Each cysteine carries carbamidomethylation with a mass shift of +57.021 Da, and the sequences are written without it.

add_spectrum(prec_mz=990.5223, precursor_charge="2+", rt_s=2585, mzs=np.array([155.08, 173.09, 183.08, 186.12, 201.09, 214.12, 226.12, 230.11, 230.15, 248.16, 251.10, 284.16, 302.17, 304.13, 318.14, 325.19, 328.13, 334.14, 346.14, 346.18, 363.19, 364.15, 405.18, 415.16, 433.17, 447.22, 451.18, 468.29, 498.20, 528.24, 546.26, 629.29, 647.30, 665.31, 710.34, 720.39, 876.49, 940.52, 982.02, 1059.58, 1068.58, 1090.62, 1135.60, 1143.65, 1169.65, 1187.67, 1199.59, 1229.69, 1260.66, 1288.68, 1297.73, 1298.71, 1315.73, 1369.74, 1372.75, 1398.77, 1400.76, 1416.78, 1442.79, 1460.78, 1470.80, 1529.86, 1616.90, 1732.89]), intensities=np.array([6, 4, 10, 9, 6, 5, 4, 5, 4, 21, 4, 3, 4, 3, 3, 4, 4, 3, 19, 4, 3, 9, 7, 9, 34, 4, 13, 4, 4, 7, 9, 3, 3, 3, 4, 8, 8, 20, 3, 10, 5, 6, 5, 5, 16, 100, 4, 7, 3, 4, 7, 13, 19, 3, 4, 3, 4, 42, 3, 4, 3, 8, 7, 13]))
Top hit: (ac)-GTYSLTQPTIRPIFDTK
Chance of being right: 0.85
Modified residues: acetylation on the N-terminus | Formula: C90H142N22O28 | Intensity explained: 71% | Organism: Flavobacterium johnsoniae
Ion assignments:
* 173.09 = a2
* 183.08 = b2-H2O
* 201.09 = b2
* 226.12 = int QP
* 230.11 = int TQ
* 230.15 = y2-H2O
* 248.16 = y2
* 251.10 = int YS
* 284.16 = int SLT-H2O
* 302.17 = int SLT
* 346.14 = b3-H2O
* 363.19 = y3
* 364.15 = b3
* 433.17 = b4-H2O
* 451.18 = b4
* 468.29 = int PTIR
* 546.26 = b5-H2O
* 647.30 = b6-H2O
* 665.31 = b6
* 720.39 = y6
* 876.49 = y7
* 982.02 = prec-NH3²⁺
* 1090.62 = y9
* 1187.67 = y10
* 1260.66 = b11
* 1297.73 = y11-H2O
* 1298.71 = y11-NH3
* 1315.73 = y11
* 1398.77 = y12-H2O
* 1416.78 = y12
* 1442.79 = a13
* 1470.80 = b13
* 1529.86 = y13
* 1616.90 = y14
* 1732.89 = b15

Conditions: This one is from Flavobacterium johnsoniae UW101. Experimental condition: strain: UW101; extract: SDS-PAGE gel bands, trypsin digest. Digestion enzyme: trypsin. Measured on Orbitrap Fusion Lumos.